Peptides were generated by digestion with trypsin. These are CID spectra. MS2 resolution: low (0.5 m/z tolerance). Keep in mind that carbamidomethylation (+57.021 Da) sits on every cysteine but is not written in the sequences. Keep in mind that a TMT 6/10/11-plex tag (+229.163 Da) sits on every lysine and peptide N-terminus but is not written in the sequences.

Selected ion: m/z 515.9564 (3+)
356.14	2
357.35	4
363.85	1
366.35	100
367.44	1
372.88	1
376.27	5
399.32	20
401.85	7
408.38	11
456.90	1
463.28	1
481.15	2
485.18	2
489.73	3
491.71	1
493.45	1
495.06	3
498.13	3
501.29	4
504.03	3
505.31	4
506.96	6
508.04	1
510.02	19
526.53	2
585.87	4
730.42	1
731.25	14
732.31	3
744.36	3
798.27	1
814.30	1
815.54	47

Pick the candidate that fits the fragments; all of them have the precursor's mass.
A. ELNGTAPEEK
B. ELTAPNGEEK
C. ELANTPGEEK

A, namely ELNGTAPEEK.

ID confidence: 95%
Matched peaks: {"y4^2+": 366.35, "y1": 376.27, "b6-H2O^2+": 399.32, "y5^2+": 401.85, "b6^2+": 408.38, "y2": 505.31, "prec-H2O^3+": 510.02, "y4": 731.25, "y4 iso1": 732.31, "b5": 744.36, "b6": 815.54}